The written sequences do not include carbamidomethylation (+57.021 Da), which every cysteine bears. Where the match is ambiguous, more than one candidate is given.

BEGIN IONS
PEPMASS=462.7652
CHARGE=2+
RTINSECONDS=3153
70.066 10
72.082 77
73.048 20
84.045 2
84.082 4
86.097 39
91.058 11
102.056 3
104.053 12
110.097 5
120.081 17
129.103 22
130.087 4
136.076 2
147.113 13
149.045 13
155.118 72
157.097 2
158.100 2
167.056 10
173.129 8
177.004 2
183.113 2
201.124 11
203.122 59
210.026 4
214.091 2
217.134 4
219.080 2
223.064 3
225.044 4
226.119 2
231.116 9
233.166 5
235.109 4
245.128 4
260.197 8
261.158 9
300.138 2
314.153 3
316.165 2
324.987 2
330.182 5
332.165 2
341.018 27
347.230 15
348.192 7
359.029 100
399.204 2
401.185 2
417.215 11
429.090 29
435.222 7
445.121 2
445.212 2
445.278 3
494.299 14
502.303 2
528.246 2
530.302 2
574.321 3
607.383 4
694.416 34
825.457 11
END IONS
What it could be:
1. VMSLFSLK (99%)
Modified residues: none | Calculated mass: 923.5150 Da | Precursor mass error: +0.9 ppm | Share of listed intensity explained: 51% | Bonds covered: 7 of 7 | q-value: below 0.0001 | Protein: L-xylulose reductase (FUG_LOCUS356067, A0A4E9DVH5) | Protein positions: 52-59 | Organism: Gibberella zeae | Neutral mass: 923.516 Da | Order taken from the database: none
Peaks accounted for:
* 72.082 = imm. V
* 84.082 = imm. K-NH3
* 86.097 = imm. L/I
* 104.053 = imm. M
* 120.081 = imm. F
* 129.103 = y1-H2O
* 130.087 = y1-NH3
* 147.113 = y1
* 173.129 = int. SL-CO
* 183.113 = int. SL-H2O
* 201.124 = int. SL
* 203.122 = a2
* 219.080 = int. MS
* 231.116 = b2
* 235.109 = int. FS
* 260.197 = y2
* 300.138 = b3-H2O
* 314.153 = int. MSL-H2O
* 330.182 = int. SLF-H2O
* 332.165 = int. MSL
* 347.230 = y3
* 348.192 = int. SLF
* 435.222 = int. SLFS
* 494.299 = y4
* 607.383 = y5
* 694.416 = y6
* 825.457 = y7

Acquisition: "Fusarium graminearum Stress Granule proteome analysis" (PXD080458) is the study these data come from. The sample is from Fusarium graminearum. Proteins were subjected to digestion with trypsin. Tandem mass spectra were obtained on Q Exactive.